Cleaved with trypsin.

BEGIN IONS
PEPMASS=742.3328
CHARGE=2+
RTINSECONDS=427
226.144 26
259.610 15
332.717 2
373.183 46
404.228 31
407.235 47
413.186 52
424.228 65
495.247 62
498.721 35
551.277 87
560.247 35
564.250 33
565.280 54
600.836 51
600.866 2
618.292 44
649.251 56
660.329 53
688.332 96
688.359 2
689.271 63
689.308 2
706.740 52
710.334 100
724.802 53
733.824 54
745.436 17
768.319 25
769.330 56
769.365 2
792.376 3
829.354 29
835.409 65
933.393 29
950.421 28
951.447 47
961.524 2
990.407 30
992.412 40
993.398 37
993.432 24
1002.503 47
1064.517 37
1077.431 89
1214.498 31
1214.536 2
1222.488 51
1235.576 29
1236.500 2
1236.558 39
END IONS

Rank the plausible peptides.
TM[Oxidation]GDIDFHGSYPK
Estimated confidence: 99%

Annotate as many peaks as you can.
m/z 407.24: y(3)
m/z 551.28: y(5)
m/z 618.29: y(11)²⁺
m/z 649.25: b(6)
m/z 688.33: y(6)
m/z 710.33: precursor-CH4SO²⁺
m/z 733.82: precursor-NH3²⁺
m/z 835.41: y(7)
m/z 933.39: b(8)
m/z 950.42: y(8)
m/z 990.41: b(9)
m/z 1077.43: b(10)
m/z 1222.49: b(11)-H2O
m/z 1235.58: y(11)